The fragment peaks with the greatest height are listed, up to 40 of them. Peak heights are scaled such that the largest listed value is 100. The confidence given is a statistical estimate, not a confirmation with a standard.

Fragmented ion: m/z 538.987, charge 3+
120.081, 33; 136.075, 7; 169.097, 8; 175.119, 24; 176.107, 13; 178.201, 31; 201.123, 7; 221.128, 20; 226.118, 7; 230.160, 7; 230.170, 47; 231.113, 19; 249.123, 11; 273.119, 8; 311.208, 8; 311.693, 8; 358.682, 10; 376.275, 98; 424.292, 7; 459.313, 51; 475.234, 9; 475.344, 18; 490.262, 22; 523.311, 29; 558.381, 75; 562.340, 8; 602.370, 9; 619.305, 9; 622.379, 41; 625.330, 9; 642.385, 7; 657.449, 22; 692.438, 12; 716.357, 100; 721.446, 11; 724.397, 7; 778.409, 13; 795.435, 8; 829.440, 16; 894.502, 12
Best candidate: LGPALATGNVVVM[Oxidation]K[TMT6plex] (prob. 85%)
Elemental formula: C69[13C]4H128N17[15N]O20S
Bond coverage: 5 of 13
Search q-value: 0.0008
Organism: Mus musculus
Residues the ladder does not order: L1-N9
Peak annotations:
int. GPA: 226.118
whole tag: 230.170
int. TGN: 273.119
y3(2+): 311.693
y1: 376.275
y2-64: 459.313
y2: 523.311
y3-64: 558.381
y3: 622.379
y4-64: 657.449
y4: 721.446
b9-17: 778.409
b9: 795.435
b10: 894.502

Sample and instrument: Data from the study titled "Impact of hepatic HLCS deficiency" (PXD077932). Material from Mus musculus was analysed. The sample: run type: fraction series; material: liver; genotype: Hlcs floxed; time: 24 h fasted; tmt mix: eGFP-injected control and iCre-injected Hlcs liver knockout; fraction: 7. Digestion protease: trypsin. Mass spectrometer Orbitrap Fusion Lumos, fragmentation HCD.